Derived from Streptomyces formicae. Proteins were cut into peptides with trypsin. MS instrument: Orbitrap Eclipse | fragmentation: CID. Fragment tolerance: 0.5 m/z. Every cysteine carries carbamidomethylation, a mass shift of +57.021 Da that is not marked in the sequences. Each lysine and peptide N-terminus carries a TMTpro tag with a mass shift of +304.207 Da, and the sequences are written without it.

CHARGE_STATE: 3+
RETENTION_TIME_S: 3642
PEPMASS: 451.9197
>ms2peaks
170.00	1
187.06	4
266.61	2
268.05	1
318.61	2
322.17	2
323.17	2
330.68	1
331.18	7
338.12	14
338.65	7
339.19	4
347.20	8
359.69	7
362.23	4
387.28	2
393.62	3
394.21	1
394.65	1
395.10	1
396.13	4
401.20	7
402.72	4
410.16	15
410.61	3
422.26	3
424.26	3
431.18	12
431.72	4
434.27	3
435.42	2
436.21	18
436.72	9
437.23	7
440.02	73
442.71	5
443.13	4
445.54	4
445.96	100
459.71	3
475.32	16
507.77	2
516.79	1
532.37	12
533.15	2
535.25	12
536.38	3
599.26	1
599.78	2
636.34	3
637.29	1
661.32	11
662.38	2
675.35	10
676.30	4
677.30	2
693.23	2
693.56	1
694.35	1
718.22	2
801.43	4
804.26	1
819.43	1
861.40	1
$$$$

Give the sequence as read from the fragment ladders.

The precursor's neutral mass is 1352.737 Da, given m/z 451.9197 and charge 3+.

The y ladder begins at 19.018 (water plus a proton) and is read from the C-terminus:
y2 322.17: +303.15 = a gap that fits F + R, or M(+15.99) + R (order open)
y3 436.21: +114.04 = N
y4 535.25: +99.04 = V
y5 636.34: +101.09 = T
End of the y ladder to MH+: 717.40 = an open gap

b ladder, starting at 1.007 for a proton, read from the N-terminus:
b1 362.23: +361.22 = G with the terminal +304.21
b2 475.32: +113.09 = L/I
b3 532.37: +57.05 = G
b4 661.32: +128.95 = E
b6 819.43: +158.11 = a gap that fits A + S, or G + T (order open)

Given the precursor mass, the b ion at 661.32 and the y ion at 636.34 break bonds that are 57.09 apart: G

What the steps support is GLGEGTVN<303.15>; they leave the rest open. L stands for leucine or isoleucine, which have the same mass.

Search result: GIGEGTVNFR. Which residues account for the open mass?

303.15 = FR (calculated 303.170)
Whole peptide: calculated 1352.737 Da, measured 1352.737.

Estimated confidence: very strong, 99%
Peak identities: y(2) at 322.17, y(3) at 436.21, y(4) at 535.25, y(5) at 636.34, y(5) 2+ at 318.61, y(6) 2+ at 347.20, y(8) 2+ at 440.02, b(1) at 362.23, b(2) at 475.32, b(3) at 532.37, b(4) at 661.32, b(5) 2+ at 359.69, b(6) at 819.43, b(6) 2+ at 410.16, b(7) 2+ at 459.71, y(6)-H2O at 675.35, y(6)-H2O 2+ at 338.12, y(8)-H2O 2+ at 431.18, b(6)-H2O at 801.43, b(8)-H2O 2+ at 507.77, prec-H2O 3+ at 445.96, y(4) 13C at 536.38, y(5) 13C at 637.29, b(4) 13C at 662.38